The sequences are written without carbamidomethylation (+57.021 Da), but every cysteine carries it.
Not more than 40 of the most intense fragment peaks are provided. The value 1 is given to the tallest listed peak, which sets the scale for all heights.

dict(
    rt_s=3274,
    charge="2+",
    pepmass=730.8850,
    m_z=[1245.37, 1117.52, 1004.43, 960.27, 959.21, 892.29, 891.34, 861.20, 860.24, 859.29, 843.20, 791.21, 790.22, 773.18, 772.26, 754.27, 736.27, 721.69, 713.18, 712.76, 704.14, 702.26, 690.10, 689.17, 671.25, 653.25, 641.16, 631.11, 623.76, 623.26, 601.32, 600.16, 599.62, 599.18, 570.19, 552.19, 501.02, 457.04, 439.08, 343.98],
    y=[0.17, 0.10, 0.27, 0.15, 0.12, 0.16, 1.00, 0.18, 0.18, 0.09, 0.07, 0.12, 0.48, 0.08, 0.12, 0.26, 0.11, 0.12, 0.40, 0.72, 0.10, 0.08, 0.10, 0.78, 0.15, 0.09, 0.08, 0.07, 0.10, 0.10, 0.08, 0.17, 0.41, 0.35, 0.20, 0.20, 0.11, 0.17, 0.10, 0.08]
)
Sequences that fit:
* TIELITTPDASGSR (0.90)
Formula: C61H105N17O24 | Theoretical neutral mass: 1459.7518 Da | Backbone bonds with an ion: 6 of 13 | Precursor neutral mass: 1459.755 Da | Order not shown by the fragments: T1-I2, P8-R14
Labelled peaks:
343.98: b3
439.08: b4-H2O
457.04: b4
552.19: b5-H2O
570.19: b5
623.76: y12^2
653.25: b6-H2O
671.25: b6
689.17: y7
690.10: y7+i
721.69: prec-H2O^2
754.27: b7-H2O
772.26: b7 or y8-H2O
790.22: y8
791.21: y8+i
891.34: y9
892.29: y9+i
1004.43: y10
1117.52: y11

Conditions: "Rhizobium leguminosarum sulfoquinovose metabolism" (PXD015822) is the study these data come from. Species of origin: Rhizobium cf. leguminosarum. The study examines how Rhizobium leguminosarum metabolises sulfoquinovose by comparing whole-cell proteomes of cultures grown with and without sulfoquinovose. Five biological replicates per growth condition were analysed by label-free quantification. Sample details: material: whole cell lysate; treatment: sulfoquinovose. Peptides were produced with trypsin as the protease. Mass spectrometer: LTQ Orbitrap Elite. Fragmentation method: CID. Fragment masses are of low resolution, good to about 0.5 m/z.